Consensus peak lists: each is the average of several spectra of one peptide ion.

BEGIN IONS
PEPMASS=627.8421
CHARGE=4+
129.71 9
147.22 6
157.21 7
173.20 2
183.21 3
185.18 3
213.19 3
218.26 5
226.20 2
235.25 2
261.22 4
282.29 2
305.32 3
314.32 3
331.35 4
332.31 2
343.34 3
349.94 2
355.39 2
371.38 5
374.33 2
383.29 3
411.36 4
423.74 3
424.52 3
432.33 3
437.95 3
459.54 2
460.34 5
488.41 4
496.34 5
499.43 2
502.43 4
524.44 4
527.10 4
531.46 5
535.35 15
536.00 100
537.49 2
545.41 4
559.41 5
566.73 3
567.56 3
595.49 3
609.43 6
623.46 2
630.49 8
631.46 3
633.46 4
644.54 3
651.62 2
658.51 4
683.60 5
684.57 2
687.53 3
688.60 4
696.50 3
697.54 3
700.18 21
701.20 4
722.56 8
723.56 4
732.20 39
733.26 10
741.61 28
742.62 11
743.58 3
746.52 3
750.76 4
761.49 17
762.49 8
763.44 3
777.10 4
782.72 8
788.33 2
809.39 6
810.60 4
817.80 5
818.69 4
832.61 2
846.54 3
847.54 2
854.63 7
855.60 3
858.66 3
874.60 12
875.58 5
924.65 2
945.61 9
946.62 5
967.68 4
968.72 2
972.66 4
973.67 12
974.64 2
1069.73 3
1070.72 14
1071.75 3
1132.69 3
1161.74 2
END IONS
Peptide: AGPPHVAMLATPGM(ox)GHLIPLAELAK, probability 0.99
Mods: oxidation on M14; Formula: C113H186N30O30S2; Share of listed intensity explained: 32%; Backbone bonds with an ion: 15 of 24; Stretches of unproven order: A1-P3, P4-V6, L9-A10, P12-M14, G15-H16, A21-E22
Identified fragments: y1 (147.22) | y2 (218.26) | y3 (331.35) | y5 (531.46) | y6 (644.54) | y7 (741.61) | y8 (854.63) | y9 (967.68) | y11 (1161.74) | y14^2+ (732.20) | y15^2+ (782.72) | b3 (226.20) | b6 (559.41) | b7 (630.49) | b8 (761.49) | b10 (945.61) | b9 or y17^2+ (874.60) | b7 iso1 (631.46) | y7 iso1 (742.62) | b8 iso1 (762.49) | y8 iso1 (855.60) | b10 iso1 (946.62) | y9 iso1 (968.72)

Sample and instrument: The analysed material came from Zea mays. Tandem mass spectra were obtained by HCD. Fragment masses are of low resolution, good to about 0.5 m/z.